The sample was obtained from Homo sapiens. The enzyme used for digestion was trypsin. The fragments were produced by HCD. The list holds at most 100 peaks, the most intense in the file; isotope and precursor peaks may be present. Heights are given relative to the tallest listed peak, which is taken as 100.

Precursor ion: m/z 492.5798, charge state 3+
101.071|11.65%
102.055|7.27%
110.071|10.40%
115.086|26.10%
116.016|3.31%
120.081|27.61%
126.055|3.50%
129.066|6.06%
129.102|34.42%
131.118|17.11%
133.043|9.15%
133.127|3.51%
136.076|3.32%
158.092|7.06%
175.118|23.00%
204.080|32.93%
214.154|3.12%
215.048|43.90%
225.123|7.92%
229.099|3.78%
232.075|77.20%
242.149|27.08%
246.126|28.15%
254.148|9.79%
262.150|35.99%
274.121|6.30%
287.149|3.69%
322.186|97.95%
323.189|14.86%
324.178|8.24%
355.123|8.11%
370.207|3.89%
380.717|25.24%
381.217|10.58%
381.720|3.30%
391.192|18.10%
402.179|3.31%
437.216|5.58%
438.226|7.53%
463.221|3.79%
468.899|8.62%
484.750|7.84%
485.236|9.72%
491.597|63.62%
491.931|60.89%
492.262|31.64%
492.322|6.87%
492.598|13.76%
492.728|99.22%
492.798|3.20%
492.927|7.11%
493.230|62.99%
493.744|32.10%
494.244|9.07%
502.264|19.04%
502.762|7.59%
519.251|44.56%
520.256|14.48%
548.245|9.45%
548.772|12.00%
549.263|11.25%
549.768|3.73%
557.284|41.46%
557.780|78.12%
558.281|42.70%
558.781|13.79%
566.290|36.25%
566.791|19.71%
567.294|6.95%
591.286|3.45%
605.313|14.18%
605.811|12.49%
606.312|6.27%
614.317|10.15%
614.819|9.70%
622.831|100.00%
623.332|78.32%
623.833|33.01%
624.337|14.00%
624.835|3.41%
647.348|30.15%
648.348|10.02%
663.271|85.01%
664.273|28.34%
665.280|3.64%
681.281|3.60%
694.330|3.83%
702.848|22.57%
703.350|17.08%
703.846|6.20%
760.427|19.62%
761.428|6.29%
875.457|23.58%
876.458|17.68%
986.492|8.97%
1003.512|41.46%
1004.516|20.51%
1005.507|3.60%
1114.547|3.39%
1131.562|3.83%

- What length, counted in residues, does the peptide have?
  12 residues long.

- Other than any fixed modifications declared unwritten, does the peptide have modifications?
  Yes. Modification list: carbamidomethylation on C2.

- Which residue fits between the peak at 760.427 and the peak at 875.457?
  The separation is 115.030, consistent with aspartate (D) at residue mass 115.027.

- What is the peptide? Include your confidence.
  AC[Carbamidomethyl]LQQDLKQESR
Assignment confidence: 99%
Not ruled out: nothing close

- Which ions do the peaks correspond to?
  175.118 y1; 262.150 y2; 391.192 y3; 519.251 y4; 647.348 y5; 324.178 y5++; 760.427 y6; 380.717 y6++; 875.457 y7; 438.226 y7++; 1003.512 y8; 502.264 y8++; 1131.562 y9; 566.290 y9++; 622.831 y10++; 702.848 y11++; 468.899 y11+++; 232.075 b2; 158.092 y1-NH3; 986.492 y8-NH3; 1114.547 y9-NH3; 557.284 y9-H2O++; 557.780 y9-NH3++; 614.317 y10-NH3++; 694.330 y11-NH3++; 204.080 a2; 214.154 int(LQ-CO); 242.149 int(LQ); 246.126 int(C[Carbamidomethyl]L-CO); 274.121 int(C[Carbamidomethyl]L); 370.207 int(LQQ); 402.179 int(C[Carbamidomethyl]LQ); 485.236 int(LQQD); 101.071 imm Q; 102.055 imm E; 133.043 imm C(cam); 381.217 y6++ 13C; 381.720 y6++ 13C2; 502.762 y8++ 13C; 520.256 y4 13C; 558.281 y9-NH3++ 13C; 558.781 y9-NH3++ 13C2; 566.791 y9++ 13C; 567.294 y9++ 13C2; 614.819 y10-NH3++ 13C; 623.332 y10++ 13C; 623.833 y10++ 13C2; 624.337 y10++ 13C3; 648.348 y5 13C; 703.350 y11++ 13C; 703.846 y11++ 13C2; 761.428 y6 13C; 876.458 y7 13C; 1004.516 y8 13C